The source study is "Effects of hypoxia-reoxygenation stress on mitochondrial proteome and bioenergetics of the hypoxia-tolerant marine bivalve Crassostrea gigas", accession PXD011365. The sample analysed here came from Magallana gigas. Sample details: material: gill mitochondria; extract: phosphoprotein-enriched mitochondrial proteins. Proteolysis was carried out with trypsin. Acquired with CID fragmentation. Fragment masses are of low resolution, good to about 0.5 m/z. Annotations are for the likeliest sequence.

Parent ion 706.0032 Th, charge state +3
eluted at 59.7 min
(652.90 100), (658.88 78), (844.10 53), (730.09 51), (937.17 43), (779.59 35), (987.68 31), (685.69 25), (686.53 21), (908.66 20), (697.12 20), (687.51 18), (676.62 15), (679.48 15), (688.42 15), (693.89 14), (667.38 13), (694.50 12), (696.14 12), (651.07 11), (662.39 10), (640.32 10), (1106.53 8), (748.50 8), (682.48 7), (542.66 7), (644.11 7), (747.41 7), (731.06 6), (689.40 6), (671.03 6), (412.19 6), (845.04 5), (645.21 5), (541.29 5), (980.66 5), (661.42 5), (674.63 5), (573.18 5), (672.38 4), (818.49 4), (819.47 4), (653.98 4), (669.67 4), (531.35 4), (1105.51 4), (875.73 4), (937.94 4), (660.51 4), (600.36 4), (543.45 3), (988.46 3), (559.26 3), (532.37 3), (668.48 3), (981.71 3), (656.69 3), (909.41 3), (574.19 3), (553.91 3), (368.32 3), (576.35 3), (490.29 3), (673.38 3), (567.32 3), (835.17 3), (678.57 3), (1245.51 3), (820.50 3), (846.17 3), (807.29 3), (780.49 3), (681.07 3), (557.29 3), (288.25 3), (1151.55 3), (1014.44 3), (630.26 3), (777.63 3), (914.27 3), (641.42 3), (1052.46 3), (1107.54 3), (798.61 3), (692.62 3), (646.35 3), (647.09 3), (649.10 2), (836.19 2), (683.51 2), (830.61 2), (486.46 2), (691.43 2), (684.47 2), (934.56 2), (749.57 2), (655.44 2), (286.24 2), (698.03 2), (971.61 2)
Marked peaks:
- y9, 971.61
- y12(2+) +TDL, 651.07
- y15(2+) +VSA, 779.59
- y16(2+) +E, 844.10
- y17(2+) +E, 908.66
- y18(2+) +G, 937.17
- y19(2+) +T, 987.68
- y19(3+), 658.88
- b6, 559.26
- b7-H2O or y5-H2O, 640.32
- y14(2+) or b16(2+), 730.09
ID: AATGEEVSATDLGGAQLHC[Propionamide]SK (50%)